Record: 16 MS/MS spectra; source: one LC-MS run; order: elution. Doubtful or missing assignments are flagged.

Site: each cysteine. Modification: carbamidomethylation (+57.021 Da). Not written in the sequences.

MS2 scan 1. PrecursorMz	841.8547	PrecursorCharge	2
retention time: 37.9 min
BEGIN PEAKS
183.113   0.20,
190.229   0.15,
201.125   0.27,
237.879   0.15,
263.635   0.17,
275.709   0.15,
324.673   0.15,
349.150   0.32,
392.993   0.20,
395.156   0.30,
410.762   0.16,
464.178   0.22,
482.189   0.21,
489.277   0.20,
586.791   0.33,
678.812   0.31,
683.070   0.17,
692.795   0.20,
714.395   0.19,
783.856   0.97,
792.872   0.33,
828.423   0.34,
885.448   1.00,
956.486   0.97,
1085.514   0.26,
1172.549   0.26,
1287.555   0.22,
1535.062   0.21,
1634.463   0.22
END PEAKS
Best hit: EVS(ph)DSEAGGGPQGERK, 0.98
Calculated mass: 1681.6945 Da | Mass error: +0.2 ppm | Cleavages seen: 7 of 15 | Residues whose order the peaks leave open: E1-D4, P11-Q12, G13-K16
Peak labels:
489.277	y4
714.395	y6
828.423	y8
885.448	y9
956.486	y10
1085.514	y11
1172.549	y12
586.791	y12(2+)
678.812	y14-H3PO4(2+)
201.125	a2
792.872	p-H3PO4(2+)

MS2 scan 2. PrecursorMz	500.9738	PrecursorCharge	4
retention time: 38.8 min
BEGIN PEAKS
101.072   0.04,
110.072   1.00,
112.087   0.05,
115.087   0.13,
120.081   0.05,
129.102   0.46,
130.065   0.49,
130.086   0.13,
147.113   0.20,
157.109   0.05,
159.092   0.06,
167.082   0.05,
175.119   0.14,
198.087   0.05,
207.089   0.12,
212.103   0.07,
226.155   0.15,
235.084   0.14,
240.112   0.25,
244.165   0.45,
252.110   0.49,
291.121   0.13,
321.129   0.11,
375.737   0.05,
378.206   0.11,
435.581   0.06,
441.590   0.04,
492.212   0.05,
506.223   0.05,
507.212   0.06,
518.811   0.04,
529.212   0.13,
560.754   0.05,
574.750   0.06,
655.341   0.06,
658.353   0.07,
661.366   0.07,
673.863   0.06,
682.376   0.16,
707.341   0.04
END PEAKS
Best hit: HNS(ph)WSSSSRHPNQATPK, 0.50; HNSWS(ph)SSSRHPNQATPK, 0.30; HNSWSS(ph)SSRHPNQATPK, 0.10; HNSWSSS(ph)SRHPNQATPK, 0.05
Positional isomers that this scan does not fully resolve.
Peak labels, taking the likeliest candidate:
147.113	y1
244.165	y2
658.353	y6
378.206	y7(2+)
655.341	y12(2+)
252.110	b2
529.212	b13(3+)
129.102	y1-H2O
130.086	y1-NH3
226.155	y2-H2O
235.084	b2-NH3
321.129	b3-H3PO4
507.212	b4-H3PO4
506.223	b9-H3PO4(2+)
574.750	b10-H3PO4(2+)
212.103	int(PN)
101.072	immonium Q
110.072	immonium H
112.087	immonium R-NH3
159.092	immonium W

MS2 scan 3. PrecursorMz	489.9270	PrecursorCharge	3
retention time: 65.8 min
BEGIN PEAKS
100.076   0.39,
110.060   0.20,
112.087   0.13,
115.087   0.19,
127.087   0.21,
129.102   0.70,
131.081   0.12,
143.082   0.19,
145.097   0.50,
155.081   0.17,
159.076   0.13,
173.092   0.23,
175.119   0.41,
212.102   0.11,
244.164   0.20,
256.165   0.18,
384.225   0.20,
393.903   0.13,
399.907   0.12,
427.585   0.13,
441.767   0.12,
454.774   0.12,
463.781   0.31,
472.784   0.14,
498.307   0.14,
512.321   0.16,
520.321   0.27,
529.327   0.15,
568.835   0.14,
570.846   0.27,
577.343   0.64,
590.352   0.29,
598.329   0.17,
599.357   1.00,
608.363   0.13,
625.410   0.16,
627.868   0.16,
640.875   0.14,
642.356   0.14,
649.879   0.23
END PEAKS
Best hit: ATGTLKRPT(ph)SLSR, 0.75; ATGT(ph)LKRPTSLSR, 0.15
Positional isomers that this scan does not fully resolve.
Peak labels, taking the likeliest candidate:
175.119	y1
173.092	b2
642.356	y6-H3PO4
463.781	y8-H3PO4(2+)
520.321	y9-H3PO4(2+)
570.846	y10-H3PO4(2+)
599.357	y11-H3PO4(2+)
649.879	y12-H3PO4(2+)
155.081	b2-H2O
212.102	b3-H2O
454.774	b9-H3PO4(2+)
145.097	a2
112.087	immonium R-NH3

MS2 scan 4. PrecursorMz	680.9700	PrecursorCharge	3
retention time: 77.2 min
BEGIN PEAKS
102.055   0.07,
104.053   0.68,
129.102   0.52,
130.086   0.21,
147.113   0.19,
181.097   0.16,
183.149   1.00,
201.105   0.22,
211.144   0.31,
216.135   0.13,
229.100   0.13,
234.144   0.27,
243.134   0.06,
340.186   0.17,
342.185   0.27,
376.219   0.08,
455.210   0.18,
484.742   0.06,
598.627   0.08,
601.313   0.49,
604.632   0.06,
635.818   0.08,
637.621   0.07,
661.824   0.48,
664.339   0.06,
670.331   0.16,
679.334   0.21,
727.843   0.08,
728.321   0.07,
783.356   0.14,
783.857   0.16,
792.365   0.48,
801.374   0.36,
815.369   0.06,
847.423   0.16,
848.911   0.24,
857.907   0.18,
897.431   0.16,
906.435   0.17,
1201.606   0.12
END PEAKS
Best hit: MPIEDSS(ph)PEKGREEAASK, 0.95
Calculated mass: 2039.8871 Da | Mass error: +0.5 ppm | Cleavages seen: 8 of 17 | Residues whose order the peaks leave open: M1-P2, E4-D5, S6-S7, P8-K10, G11-E14
Peak labels:
147.113	y1
234.144	y2
376.219	y4
847.423	y8
1201.606	y11
601.313	y11(2+)
728.321	y13(2+)
229.100	b2
342.185	b3
129.102	y1-H2O
130.086	y1-NH3
216.135	y2-H2O
635.818	y12-H3PO4(2+)
679.334	y13-H3PO4(2+)
801.374	y15-H3PO4(2+)
857.907	y16-H3PO4(2+)
906.435	y17-H3PO4(2+)
201.105	a2
183.149	int(PI-CO)
211.144	int(PI)
243.134	int(IE)
340.186	int(PIE)
455.210	int(PIED)
102.055	immonium E
104.053	immonium M

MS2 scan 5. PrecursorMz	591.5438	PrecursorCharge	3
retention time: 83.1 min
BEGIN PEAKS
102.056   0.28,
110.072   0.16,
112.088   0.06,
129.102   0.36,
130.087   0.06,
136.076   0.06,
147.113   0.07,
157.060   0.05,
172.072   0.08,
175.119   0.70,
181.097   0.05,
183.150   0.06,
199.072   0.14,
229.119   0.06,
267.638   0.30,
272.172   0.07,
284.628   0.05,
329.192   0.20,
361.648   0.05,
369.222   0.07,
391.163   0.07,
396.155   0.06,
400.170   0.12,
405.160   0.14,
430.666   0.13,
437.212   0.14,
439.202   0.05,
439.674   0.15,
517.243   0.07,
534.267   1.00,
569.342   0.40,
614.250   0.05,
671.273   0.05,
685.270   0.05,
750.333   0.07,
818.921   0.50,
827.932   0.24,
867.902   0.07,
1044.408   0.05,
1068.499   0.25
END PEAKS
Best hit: ERSDS(ph)GGSS(ph)SEPFDR, 0.20; ERS(ph)DSGGSS(ph)SEPFDR, 0.15; ERSDS(ph)GGS(ph)SSEPFDR, 0.15; ERS(ph)DSGGS(ph)SSEPFDR, 0.15; something else, 0.35
Positional isomers that this scan does not fully resolve.
Peak labels, taking the likeliest candidate:
175.119	y1
437.212	y3
534.267	y4
267.638	y4(2+)
750.333	y6
517.243	y4-NH3
614.250	b6-H3PO4
671.273	b7-H3PO4
102.056	a1
112.088	immonium R-NH3

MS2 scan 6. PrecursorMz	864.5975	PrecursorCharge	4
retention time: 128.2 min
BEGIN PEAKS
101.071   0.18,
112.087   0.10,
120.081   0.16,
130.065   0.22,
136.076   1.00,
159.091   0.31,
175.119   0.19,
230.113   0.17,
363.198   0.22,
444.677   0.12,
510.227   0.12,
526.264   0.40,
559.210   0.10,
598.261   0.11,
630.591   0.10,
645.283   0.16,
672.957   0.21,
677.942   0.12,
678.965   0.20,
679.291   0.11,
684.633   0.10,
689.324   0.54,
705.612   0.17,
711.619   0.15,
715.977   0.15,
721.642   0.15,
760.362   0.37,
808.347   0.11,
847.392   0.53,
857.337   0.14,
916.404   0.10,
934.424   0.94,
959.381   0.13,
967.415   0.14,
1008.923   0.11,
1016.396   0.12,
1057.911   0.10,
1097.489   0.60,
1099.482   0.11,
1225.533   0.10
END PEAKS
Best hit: RS(ph)RS(ph)HSDNDRPNCSWNTQYSSAYYTSR, 0.35; RSRS(ph)HS(ph)DNDRPNCSWNTQYSSAYYTSR, 0.30; RS(ph)RSHS(ph)DNDRPNCSWNTQYSSAYYTSR, 0.30
Positional isomers that this scan does not fully resolve.
Peak labels, taking the likeliest candidate:
175.119	y1
363.198	y3
526.264	y4
689.324	y5
760.362	y6
847.392	y7
934.424	y8
1097.489	y9
444.677	b7-H3PO4(2+)
559.210	b9-H3PO4(2+)
959.381	b15-H3PO4(2+)
1016.396	b16-H3PO4(2+)
230.113	int(TQ)
101.071	immonium Q
112.087	immonium R-NH3
136.076	immonium Y
159.091	immonium W

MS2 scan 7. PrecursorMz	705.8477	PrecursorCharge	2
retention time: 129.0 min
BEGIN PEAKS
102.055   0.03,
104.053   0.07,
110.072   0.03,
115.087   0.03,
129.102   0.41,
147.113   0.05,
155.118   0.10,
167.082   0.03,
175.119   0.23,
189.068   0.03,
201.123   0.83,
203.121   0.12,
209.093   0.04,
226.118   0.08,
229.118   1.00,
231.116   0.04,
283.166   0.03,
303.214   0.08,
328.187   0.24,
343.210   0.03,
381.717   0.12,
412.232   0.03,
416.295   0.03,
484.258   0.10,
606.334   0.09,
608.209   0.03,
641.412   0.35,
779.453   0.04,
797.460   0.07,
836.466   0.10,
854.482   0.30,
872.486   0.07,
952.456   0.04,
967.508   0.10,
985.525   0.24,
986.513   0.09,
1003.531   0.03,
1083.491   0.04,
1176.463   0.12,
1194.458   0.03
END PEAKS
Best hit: DLVMGSS(ph)PQLKR, 0.80; DLVMGS(ph)SPQLKR, 0.15
Positional isomers that this scan does not fully resolve.
Peak labels, taking the likeliest candidate:
175.119	y1
303.214	y2
416.295	y3
641.412	y5
952.456	y8
1083.491	y9
229.118	b2
328.187	b3
797.460	y7-H3PO4
854.482	y8-H3PO4
985.525	y9-H3PO4
201.123	a2
189.068	int(MG)
203.121	int(VM-CO)
226.118	int(PQ)
231.116	int(VM)
104.053	immonium M

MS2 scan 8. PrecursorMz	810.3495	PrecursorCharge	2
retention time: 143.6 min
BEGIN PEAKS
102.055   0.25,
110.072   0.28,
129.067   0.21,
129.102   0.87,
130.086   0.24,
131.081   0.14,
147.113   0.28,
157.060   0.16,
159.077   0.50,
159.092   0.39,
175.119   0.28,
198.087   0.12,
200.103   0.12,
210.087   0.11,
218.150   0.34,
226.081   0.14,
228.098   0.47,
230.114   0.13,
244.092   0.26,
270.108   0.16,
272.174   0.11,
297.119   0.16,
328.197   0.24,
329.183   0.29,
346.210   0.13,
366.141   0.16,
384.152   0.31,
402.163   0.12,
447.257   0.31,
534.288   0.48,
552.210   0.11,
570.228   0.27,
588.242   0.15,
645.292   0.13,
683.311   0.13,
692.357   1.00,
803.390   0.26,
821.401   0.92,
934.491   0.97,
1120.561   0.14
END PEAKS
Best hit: SAS(ph)SSWLEGTSTQAK, 0.45; SASSS(ph)WLEGTSTQAK, 0.35; SASS(ph)SWLEGTSTQAK, 0.20
Positional isomers that this scan does not fully resolve.
Peak labels, taking the likeliest candidate:
147.113	y1
218.150	y2
346.210	y3
447.257	y4
534.288	y5
692.357	y7
821.401	y8
934.491	y9
1120.561	y10
159.077	b2
129.102	y1-H2O
130.086	y1-NH3
328.197	y3-H2O
329.183	y3-NH3
803.390	y8-H2O
228.098	b3-H3PO4
402.163	b5-H3PO4
588.242	b6-H3PO4
131.081	a2
200.103	int(QA)
230.114	int(TQ)
102.055	immonium E
159.092	immonium W

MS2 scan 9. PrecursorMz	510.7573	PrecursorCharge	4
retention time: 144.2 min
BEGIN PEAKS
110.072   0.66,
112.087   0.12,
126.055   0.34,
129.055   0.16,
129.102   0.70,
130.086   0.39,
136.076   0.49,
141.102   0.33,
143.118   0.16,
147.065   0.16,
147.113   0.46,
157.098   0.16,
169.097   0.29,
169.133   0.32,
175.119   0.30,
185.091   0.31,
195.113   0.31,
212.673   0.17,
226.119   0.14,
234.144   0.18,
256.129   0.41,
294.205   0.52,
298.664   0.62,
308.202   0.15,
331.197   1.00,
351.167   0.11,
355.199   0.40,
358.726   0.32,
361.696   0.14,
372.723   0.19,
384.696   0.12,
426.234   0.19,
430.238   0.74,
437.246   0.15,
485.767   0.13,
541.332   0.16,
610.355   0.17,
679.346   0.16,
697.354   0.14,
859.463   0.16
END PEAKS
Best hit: SPAVATSTAAPPPPSS(ph)PLPSK, 0.60; SPAVATS(ph)TAAPPPPSSPLPSK, 0.15; SPAVATST(ph)AAPPPPSSPLPSK, 0.05; something else, 0.20
Positional isomers that this scan does not fully resolve.
Peak labels, taking the likeliest candidate:
147.113	y1
234.144	y2
331.197	y3
541.332	y5
185.091	b2
256.129	b3
355.199	b4
426.234	b5
129.102	y1-H2O
130.086	y1-NH3
610.355	y6-H3PO4
697.354	b8-H2O
157.098	a2

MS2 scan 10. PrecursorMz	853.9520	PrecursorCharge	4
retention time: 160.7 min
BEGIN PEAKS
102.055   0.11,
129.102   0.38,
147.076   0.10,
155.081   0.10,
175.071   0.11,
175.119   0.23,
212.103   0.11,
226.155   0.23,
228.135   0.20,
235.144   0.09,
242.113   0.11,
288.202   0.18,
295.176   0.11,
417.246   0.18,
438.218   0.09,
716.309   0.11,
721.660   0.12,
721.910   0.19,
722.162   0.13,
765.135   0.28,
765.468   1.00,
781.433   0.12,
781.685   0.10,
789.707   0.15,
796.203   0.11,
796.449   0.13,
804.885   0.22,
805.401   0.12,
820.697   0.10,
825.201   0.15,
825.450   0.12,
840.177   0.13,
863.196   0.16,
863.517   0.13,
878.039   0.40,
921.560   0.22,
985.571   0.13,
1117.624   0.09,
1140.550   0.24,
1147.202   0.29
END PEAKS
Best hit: SSSST(ph)PTS(ph)PKPLLQSPKPSLAARPVIPQKPR, 0.30; SSS(ph)STPTS(ph)PKPLLQSPKPSLAARPVIPQKPR, 0.15; SSSS(ph)TPTS(ph)PKPLLQSPKPSLAARPVIPQKPR, 0.10; SSSS(ph)T(ph)PTSPKPLLQSPKPSLAARPVIPQKPR, 0.05; something else, 0.40
Positional isomers that this scan does not fully resolve.
Peak labels, taking the likeliest candidate:
175.119	y1
765.468	y14(2+)
878.039	y16(2+)
921.560	y17(2+)
985.571	y18(2+)
1147.202	y21(2+)
765.135	y21(3+)
840.177	y23(3+)
175.071	b2
147.076	a2

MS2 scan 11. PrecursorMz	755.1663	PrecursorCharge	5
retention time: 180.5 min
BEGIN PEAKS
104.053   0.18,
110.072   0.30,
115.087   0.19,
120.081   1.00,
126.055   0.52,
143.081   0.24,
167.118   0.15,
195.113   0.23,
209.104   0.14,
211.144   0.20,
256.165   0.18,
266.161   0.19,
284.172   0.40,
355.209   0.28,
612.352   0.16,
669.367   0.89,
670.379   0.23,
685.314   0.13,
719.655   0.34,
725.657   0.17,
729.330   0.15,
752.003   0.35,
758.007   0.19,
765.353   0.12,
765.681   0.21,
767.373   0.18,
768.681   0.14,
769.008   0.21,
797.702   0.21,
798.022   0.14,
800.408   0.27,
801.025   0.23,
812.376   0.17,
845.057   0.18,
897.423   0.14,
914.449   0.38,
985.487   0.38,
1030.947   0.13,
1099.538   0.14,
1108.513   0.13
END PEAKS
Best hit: AAIPPPVYEEQDRPRS(ph)PTGPSNSFLANMGGTVAHK, 0.60; AAIPPPVYEEQDRPRSPT(ph)GPSNSFLANMGGTVAHK, 0.10; AAIPPPVYEEQDRPRSPTGPS(ph)NSFLANMGGTVAHK, 0.10; AAIPPPVYEEQDRPRSPTGPSNS(ph)FLANMGGTVAHK, 0.10
Positional isomers that this scan does not fully resolve.
Peak labels, taking the likeliest candidate:
284.172	y2
355.209	y3
669.367	y7
800.408	y8
914.449	y9
985.487	y10
767.373	y15(2+)
143.081	b2
256.165	b3
266.161	y2-H2O
897.423	y9-NH3
115.087	a2
167.118	int(PP-CO)
195.113	int(PP)
209.104	int(AH)
211.144	int(IP)
104.053	immonium M
110.072	immonium H
120.081	immonium F

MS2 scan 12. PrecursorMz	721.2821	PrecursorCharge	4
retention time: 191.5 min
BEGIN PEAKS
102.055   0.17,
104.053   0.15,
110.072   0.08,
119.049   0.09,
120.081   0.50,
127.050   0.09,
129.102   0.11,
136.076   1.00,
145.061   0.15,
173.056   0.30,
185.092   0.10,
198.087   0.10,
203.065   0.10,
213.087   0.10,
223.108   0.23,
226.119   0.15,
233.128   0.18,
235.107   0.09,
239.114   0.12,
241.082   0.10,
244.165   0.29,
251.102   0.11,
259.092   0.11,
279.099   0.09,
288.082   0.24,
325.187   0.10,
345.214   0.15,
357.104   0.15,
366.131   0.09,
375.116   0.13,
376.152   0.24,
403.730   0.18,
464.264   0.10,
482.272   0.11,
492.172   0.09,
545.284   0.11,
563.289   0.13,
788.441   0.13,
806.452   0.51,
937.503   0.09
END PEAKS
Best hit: DGDSYDPYDFS(ph)DTEEEMPQVHTPK, 0.50; DGDSYDPYDFSDT(ph)EEEMPQVHTPK, 0.20; DGDSYDPY(ph)DFSDTEEEMPQVHTPK, 0.10; DGDSY(ph)DPYDFSDTEEEMPQVHTPK, 0.05; something else, 0.15
Positional isomers that this scan does not fully resolve.
Peak labels, taking the likeliest candidate:
244.165	y2
345.214	y3
482.272	y4
806.452	y7
403.730	y7(2+)
173.056	b2
288.082	b3
375.116	b4
129.102	y1-H2O
464.264	y4-H2O
233.128	y4-NH3(2+)
788.441	y7-H2O
357.104	b4-H2O
145.061	a2
185.092	int(DP-CO)
203.065	int(DS)
213.087	int(DP)
223.108	int(SY-CO)
226.119	int(PQ)
239.114	int(HT)
241.082	int(EE-H2O)
251.102	int(SY)
259.092	int(EE)
279.099	int(YD)
325.187	int(PQV)
366.131	int(DSY)
376.152	int(YDP)
102.055	immonium E
104.053	immonium M
110.072	immonium H
120.081	immonium F
136.076	immonium Y

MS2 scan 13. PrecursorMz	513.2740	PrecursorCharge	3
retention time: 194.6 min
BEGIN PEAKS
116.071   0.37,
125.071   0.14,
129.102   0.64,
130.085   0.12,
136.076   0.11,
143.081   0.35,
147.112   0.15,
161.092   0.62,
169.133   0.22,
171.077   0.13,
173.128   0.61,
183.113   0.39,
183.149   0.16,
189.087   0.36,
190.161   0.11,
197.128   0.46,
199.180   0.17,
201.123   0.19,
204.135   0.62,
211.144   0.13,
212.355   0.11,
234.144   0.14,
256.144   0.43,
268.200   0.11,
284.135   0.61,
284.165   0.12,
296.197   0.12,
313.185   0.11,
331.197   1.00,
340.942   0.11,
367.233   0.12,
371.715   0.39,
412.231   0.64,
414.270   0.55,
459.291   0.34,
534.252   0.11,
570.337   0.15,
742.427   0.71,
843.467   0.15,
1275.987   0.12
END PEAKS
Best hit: TSIIS(ph)LTPWKPSK, 0.80; TS(ph)IISLTPWKPSK, 0.10
Positional isomers that this scan does not fully resolve.
Peak labels, taking the likeliest candidate:
147.112	y1
234.144	y2
331.197	y3
459.291	y4
742.427	y6
371.715	y6(2+)
843.467	y7
189.087	b2
129.102	y1-H2O
130.085	y1-NH3
313.185	y3-H2O
171.077	b2-H2O
161.092	a2
412.231	int(PWK)

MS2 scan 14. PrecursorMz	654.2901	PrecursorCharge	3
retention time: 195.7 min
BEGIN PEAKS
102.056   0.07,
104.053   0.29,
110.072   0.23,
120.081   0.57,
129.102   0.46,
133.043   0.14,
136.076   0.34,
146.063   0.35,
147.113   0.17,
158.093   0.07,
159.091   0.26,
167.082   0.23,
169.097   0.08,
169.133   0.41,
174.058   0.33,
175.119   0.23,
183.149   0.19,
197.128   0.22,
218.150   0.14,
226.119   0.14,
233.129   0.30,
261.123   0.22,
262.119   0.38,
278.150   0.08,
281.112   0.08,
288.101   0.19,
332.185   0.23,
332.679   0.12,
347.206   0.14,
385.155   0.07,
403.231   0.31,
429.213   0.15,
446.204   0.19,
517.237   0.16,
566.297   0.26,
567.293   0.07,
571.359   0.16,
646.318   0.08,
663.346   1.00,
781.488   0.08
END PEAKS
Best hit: (ac)-MNPVYS(ph)PGSSGVPYANAK, 0.45; (ac)-MNPVYSPGSS(ph)GVPYANAK, 0.25; (ac)-MNPVYSPGS(ph)SGVPYANAK, 0.20; something else, 0.10
Positional isomers that this scan does not fully resolve.
Peak labels, taking the likeliest candidate:
147.113	y1
218.150	y2
403.231	y4
566.297	y5
663.346	y6
174.058	b1
288.101	b2
385.155	b3
129.102	y1-H2O
646.318	y6-NH3
146.063	a1
446.204	int(PYAN)
517.237	int(PYANA)
104.053	immonium M
136.076	immonium Y

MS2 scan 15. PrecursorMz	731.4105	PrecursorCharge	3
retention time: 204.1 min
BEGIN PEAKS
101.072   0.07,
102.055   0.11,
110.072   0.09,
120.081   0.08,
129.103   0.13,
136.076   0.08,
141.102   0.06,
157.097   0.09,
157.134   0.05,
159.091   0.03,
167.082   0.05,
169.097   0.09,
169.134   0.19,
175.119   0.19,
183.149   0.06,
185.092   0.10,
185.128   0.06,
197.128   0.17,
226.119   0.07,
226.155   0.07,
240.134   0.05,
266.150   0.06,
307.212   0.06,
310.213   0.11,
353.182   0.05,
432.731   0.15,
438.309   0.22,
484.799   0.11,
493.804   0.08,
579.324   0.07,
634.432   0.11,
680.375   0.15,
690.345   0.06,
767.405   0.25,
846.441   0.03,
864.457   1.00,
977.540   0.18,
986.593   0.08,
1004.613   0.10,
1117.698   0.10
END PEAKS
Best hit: KPVIPVLS(ph)STILPSTYQIR, 0.45; KPVIPVLSS(ph)TILPSTYQIR, 0.40; KPVIPVLSST(ph)ILPSTYQIR, 0.10
Positional isomers that this scan does not fully resolve.
Peak labels, taking the likeliest candidate:
175.119	y1
579.324	y4
680.375	y5
767.405	y6
864.457	y7
432.731	y7(2+)
977.540	y8
226.155	b2
438.309	b4
634.432	b6
846.441	y7-H2O
307.212	b3-H2O
1004.613	b10-H3PO4
1117.698	b11-H3PO4
157.097	int(PS-CO)
167.082	int(PS-H2O)
169.134	int(PV-CO)
185.092	int(PS)
197.128	int(PV)
310.213	int(PVI)
690.345	int(PSTYQI)
101.072	immonium Q
136.076	immonium Y

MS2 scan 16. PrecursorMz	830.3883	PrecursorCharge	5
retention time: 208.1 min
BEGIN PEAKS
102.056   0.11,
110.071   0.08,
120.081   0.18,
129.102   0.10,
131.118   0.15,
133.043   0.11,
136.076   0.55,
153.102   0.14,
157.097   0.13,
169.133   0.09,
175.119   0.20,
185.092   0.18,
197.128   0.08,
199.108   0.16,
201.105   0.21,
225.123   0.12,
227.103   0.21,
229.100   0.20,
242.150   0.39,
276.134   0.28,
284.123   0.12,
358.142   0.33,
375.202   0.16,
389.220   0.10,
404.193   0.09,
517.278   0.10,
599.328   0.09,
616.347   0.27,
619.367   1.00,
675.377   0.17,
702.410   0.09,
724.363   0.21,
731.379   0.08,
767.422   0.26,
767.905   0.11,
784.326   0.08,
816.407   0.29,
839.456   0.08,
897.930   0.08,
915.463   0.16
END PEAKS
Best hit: LQFQVPEGLCASSPTLTS(ph)PMEYPSPVNSLHT(ph)PPLHR, 0.35; LQFQVPEGLCASS(ph)PTLTSPMEYPSPVNSLHT(ph)PPLHR, 0.35; LQFQVPEGLCAS(ph)SPTLTSPMEYPSPVNSLHT(ph)PPLHR, 0.10; something else, 0.20
Positional isomers that this scan does not fully resolve.
Peak labels, taking the likeliest candidate:
175.119	y1
619.367	y5
724.363	y12(2+)
816.407	y14(2+)
897.930	y15(2+)
242.150	b2
389.220	b3
517.278	b4
616.347	b5
702.410	y6-H3PO4
839.456	y7-H3PO4
675.377	y12-H3PO4(2+)
767.422	y14-H3PO4(2+)
225.123	b2-NH3
157.097	int(SP-CO)
169.133	int(VP-CO)
185.092	int(SP)
197.128	int(VP)
199.108	int(PT)
201.105	int(PM-CO)
227.103	int(PE)
229.100	int(PM)
276.134	int(QF)
284.123	int(PEG)
358.142	int(PME)
375.202	int(FQV)
404.193	int(QFQ)
102.056	immonium E
110.071	immonium H
120.081	immonium F
133.043	immonium C(cam)
136.076	immonium Y

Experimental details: Derived from Homo sapiens. Sample details: health: multiple myeloma; strain: MM.1S; extract: phosphopeptide enrichment (Fe3+-IMAC). Proteins were proteolysed with trypsin. Tandem mass spectra were obtained on Q Exactive Plus by means of HCD fragmentation.